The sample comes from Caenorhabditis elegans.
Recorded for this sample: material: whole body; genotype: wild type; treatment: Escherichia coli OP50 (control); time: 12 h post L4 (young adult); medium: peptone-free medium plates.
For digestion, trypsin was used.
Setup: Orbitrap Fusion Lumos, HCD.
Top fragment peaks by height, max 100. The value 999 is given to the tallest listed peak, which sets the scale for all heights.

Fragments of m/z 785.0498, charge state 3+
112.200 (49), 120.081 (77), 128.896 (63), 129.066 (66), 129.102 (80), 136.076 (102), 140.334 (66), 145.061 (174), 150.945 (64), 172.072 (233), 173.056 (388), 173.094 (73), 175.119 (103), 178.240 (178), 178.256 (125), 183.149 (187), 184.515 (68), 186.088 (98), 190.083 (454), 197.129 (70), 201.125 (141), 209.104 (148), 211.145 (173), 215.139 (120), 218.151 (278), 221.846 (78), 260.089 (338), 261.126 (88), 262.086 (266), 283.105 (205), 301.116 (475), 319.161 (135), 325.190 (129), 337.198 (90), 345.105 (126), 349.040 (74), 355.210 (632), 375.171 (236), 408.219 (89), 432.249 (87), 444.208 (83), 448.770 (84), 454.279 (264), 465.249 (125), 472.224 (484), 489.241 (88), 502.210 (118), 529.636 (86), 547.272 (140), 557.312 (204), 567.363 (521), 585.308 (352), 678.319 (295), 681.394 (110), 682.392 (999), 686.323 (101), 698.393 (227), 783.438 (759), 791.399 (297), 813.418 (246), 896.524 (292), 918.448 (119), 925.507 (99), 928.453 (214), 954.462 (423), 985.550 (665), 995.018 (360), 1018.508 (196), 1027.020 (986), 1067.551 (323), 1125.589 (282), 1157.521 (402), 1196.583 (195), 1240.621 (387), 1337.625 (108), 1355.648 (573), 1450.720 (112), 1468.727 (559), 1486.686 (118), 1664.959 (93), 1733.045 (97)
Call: DGQPLNM[+15.9949]ILDDGGDLTN[+0.9840]LVHAK
ID confidence: 85%
Alternatives: DGQP[+15.9949]LNMILDDGGDLTN[+0.9840]LVHAK (10%)
Positional isomers that this scan does not fully resolve.
PTMs: oxidation on M7 and deamidation on N17 | Formula: C99H161N27O37S | Monoisotopic mass: 2352.1267 Da | Precursor mass error: +0.4 ppm | Cleavages seen: 13 of 21 | Protein: Adenosylhomocysteinase (ahcy-1, P27604) | Order taken from the database: D1-G2, P4-I8, G12-D14, A21-K22
Fragment assignments (best match):
| m/z | ion |
|---|---|
| 682.392 | y6 |
| 1027.020 | y19(2+) |
| 783.438 | y7 |
| 355.210 | y3 |
| 1355.648 | y13 |
| 1468.727 | y14 |
| 567.363 | y5 |
| 472.224 | internal-PLNM[+15.9949] |
| 301.116 | b3 |
| 173.056 | b2 |
| 1240.621 | y12 |
| 995.018 | y19-CH4SO(2+) |
| 585.308 | internal-PLNM[+15.9949]I |
| 896.524 | y8 |
| 1125.589 | y11 |
| 218.151 | y2 |
| 262.086 | internal-NM[+15.9949] |
| 454.279 | y4 |
| 375.171 | internal-LNM[+15.9949] |
| 698.393 | internal-PLNM[+15.9949]IL |
| 283.105 | b3-H2O |
| 1018.508 | y19-NH3(2+) |
| 183.149 | internal-PL-CO |
| 145.061 | a2 |
| 211.145 | internal-PL |
| 209.104 | internal-HA |
| 201.125 | y2-NH3 |
| 325.190 | internal-PLN |
| 345.105 | internal-DDGG |
| 465.249 | internal-N[+0.9840]LVH |
| 215.139 | internal-LT |
| 1450.720 | y14-H2O |
| 1337.625 | y13-H2O |
| 186.088 | internal-GQ |
| 337.198 | y3-H2O |
| 261.126 | internal-M[+15.9949]I |
| 489.241 | internal-M[+15.9949]ILD |
| 448.770 | y8(2+) |
| 129.102 | y1-H2O |
| 197.129 | internal-LT-H2O |